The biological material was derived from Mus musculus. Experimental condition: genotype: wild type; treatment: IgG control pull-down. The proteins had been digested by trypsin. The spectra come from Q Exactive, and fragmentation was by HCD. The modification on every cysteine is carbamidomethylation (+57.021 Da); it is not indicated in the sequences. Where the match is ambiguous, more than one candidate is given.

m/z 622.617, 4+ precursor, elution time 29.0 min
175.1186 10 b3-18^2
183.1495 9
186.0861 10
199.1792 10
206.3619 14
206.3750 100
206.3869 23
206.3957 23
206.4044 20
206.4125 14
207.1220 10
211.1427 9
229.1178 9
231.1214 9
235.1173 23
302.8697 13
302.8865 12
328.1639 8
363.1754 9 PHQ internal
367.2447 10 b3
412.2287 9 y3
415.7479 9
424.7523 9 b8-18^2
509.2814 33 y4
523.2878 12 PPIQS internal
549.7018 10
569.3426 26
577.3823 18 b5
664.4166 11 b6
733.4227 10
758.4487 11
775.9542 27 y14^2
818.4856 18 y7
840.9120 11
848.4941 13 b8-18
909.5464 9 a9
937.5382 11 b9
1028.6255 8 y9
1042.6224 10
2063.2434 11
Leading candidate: RPIPISTTAPPIQSPLPVIPHQK
Est. probability: 0.90
Mods: none | Formula: C115H191N31O30 | Bonds covered: 8 of 22 | From protein: LIM domain-binding protein 3 (Ldb3, Q9JKS4) | Residues: 85-107 | Measured neutral mass: 2486.439 Da